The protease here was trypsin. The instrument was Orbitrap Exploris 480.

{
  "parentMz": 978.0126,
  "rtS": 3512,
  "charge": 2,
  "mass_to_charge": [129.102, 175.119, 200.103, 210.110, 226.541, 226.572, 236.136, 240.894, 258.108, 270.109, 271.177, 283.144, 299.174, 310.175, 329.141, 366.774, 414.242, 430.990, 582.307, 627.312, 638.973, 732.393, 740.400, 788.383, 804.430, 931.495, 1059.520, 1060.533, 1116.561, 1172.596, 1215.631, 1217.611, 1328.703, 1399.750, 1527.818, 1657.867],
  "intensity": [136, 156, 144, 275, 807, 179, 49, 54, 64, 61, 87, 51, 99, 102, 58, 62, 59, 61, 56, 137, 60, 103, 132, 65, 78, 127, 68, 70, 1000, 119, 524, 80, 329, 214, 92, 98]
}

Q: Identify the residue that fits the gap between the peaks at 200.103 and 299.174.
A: The interval measures 99.071 and matches valine (V), residue mass 99.068.

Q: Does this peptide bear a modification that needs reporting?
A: No, none.

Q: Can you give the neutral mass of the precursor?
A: 1954.011 Da, the result of (m/z minus 1.00728) times 2.

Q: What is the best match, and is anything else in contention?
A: AAGVEQALVGQQATEEVVR
Assignment confidence: 99%

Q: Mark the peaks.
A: {"175.12": "y1", "732.39": "y6", "931.50": "y8", "1116.56": "y10", "1215.63": "y11", "1328.70": "y12", "1399.75": "y13", "1527.82": "y14", "200.10": "b3", "299.17": "b4", "627.31": "b7", "740.40": "b8", "271.18": "a4", "258.11": "int EQ"}

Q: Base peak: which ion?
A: The peak at m/z 1116.561 is y10: the last 10 residues (GQQATEEVVR), charge 1+.